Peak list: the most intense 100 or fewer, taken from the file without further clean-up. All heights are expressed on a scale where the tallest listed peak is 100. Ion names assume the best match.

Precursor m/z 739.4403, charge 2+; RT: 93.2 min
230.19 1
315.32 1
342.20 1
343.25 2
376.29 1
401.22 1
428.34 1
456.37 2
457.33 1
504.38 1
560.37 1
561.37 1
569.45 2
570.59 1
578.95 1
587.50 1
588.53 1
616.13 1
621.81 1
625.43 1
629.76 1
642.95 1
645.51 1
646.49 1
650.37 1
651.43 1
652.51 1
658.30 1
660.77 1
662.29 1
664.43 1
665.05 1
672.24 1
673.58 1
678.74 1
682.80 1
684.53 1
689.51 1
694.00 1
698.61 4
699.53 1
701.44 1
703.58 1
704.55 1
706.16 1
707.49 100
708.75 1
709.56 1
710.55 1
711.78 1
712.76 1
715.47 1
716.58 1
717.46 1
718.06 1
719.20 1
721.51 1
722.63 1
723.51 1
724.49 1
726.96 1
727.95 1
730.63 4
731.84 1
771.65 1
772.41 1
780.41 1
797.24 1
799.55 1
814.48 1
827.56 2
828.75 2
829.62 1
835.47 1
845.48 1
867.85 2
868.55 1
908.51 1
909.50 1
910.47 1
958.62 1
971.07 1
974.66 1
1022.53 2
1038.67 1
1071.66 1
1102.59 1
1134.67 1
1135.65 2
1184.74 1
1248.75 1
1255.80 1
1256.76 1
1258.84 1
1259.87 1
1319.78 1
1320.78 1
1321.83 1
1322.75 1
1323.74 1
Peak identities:
- 1022.53: y6
- 1135.65: y7 +I
- 456.37: b2 +(+229.16)-LI
- 698.61: b4 +LE
- 730.63: p-H2O^2
- 457.33: b2 iso1
- 699.53: b4 iso1
Call: (+229.16)-LILEQ(+0.98)M(+15.99)QK(+229.16) [strong]
Modified residues: a TMT 6/10/11-plex tag on the N-terminus, deamidation on Q5, oxidation on M6 and a TMT 6/10/11-plex tag on K8
Calculated mass: 1476.8627 Da
Precursor mass error: +2.2 ppm
Matched intensity: 9%
Bond coverage: 3 of 7
Source protein: Stress-induced-phosphoprotein 1 (STIP1, P31948)
Protein's organism: Homo sapiens
Order taken from the database: L3-E4, Q5-K8

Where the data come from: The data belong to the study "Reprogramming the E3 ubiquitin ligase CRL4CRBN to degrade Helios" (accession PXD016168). Sample from Homo sapiens. Conditions of this sample: run type: fraction series; strain: Jurkat; material: cells; health: T-cell acute lymphoblastic leukemia cell line; time: 4 hours; tmt channels: vehicle (DMSO) x3, ALV1 1 µM, ALV2 1 µM; fraction: 24. Cleavage enzyme: trypsin. Data were collected with CID fragmentation on Orbitrap Fusion Lumos. The fragment scans are low resolution (about ±0.5 m/z).